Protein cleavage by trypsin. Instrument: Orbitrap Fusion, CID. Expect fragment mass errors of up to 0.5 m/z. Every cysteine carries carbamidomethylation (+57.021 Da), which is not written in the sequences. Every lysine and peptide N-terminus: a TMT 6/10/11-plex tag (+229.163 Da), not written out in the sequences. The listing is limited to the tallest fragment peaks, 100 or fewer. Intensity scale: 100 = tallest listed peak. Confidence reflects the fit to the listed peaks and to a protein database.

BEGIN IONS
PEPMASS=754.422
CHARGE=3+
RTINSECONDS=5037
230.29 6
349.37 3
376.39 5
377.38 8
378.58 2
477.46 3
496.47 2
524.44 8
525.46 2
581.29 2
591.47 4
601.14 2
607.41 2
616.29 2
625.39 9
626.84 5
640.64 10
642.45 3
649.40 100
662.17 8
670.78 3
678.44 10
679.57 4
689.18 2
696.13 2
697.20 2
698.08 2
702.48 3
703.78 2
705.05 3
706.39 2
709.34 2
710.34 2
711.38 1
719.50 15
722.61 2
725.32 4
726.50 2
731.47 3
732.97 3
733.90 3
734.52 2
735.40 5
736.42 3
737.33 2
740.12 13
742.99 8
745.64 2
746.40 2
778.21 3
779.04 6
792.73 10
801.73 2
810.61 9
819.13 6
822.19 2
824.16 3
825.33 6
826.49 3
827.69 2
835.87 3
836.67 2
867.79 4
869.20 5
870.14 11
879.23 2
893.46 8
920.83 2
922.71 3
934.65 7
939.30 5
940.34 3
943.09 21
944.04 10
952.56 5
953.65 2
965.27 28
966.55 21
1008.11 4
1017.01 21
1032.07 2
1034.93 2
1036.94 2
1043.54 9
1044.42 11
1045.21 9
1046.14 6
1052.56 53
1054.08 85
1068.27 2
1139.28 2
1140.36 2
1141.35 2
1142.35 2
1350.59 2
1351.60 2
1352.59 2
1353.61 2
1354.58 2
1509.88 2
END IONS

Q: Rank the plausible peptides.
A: FFTQPDKNFSNTK
Assignment confidence: almost certain

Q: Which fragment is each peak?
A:
349.37	a1+
376.39	y1+
477.46	y2+
496.47	a2+
524.44	b2+
525.46	b2+ isotope
591.47	y3+
625.39	b3+
662.17	b7++
678.44	y4+
679.57	y4+ isotope
735.40	b4-H2O+
792.73	b9++
819.13	y10++
893.46	b11++
943.09	y12++

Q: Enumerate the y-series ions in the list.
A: y1, y2, y3, y4, y10 and y12.